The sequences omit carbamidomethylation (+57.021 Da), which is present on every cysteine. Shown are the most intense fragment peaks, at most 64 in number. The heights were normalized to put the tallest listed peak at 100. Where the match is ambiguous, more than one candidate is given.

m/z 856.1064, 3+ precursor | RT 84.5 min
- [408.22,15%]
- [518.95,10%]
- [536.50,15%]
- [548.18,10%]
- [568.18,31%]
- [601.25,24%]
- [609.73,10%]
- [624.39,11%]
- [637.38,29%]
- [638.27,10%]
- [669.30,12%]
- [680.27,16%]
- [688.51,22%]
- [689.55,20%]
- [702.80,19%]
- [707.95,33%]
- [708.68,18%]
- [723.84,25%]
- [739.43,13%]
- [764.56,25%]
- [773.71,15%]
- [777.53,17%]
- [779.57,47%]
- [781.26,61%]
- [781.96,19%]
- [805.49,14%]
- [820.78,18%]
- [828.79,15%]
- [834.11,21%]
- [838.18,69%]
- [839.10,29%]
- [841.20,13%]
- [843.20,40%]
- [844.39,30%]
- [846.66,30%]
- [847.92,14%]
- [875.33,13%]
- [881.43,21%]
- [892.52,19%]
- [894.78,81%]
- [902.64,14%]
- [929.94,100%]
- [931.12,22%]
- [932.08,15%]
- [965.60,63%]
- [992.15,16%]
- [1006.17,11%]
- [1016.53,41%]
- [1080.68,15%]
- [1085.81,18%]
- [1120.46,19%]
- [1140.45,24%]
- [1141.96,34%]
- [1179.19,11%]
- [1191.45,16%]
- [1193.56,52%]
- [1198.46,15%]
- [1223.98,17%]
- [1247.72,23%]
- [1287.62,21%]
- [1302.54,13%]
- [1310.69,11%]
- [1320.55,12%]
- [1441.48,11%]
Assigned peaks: 408.22 [y3]; 536.50 [y4]; 637.38 [y5]; 779.57 [y7]; 892.52 [y8]; 568.18 [b10(2+)]; 1247.72 [b11]; 624.39 [b11(2+)]; 688.51 [b12(2+)]; 723.84 [b13(2+)]; 838.18 [b15(2+)]; 894.78 [b16(2+)]; 929.94 [b17(2+)]; 965.60 [b18(2+)]; 1193.56 [b22(2+)]; 781.26 [y14(2+) or b14(2+)]; 638.27 [y5 iso1]
Rank 1: HEEGLDTSHQLQADILAATQNLR[+6.0201], probability 99%
Mods: a heavy SILAC label on R23 | Calculated mass: 2565.2879 Da | Precursor mass error: +3.7 ppm | Bond coverage: 11 of 22 | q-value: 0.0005 | Taxon: Mus musculus | Precursor neutral mass: 2565.297 Da | Stretches of unproven order: H1-Q10, D14-I15, N21-L22

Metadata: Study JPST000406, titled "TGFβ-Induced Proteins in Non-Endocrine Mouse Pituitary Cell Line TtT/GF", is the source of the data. Source species: Mus musculus. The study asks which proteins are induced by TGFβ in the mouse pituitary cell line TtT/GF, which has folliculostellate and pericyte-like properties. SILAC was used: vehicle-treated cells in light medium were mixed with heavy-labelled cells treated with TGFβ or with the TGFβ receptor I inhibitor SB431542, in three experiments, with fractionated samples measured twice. Conditions of this sample: strain: TtT/GF; material: cultured cells; silac mix: vehicle (light) and SB431542 TGFβ receptor I inhibitor (heavy); fraction: fraction 4. Protease: trypsin. Acquired on LTQ Orbitrap. Fragment tolerance: 0.5 m/z.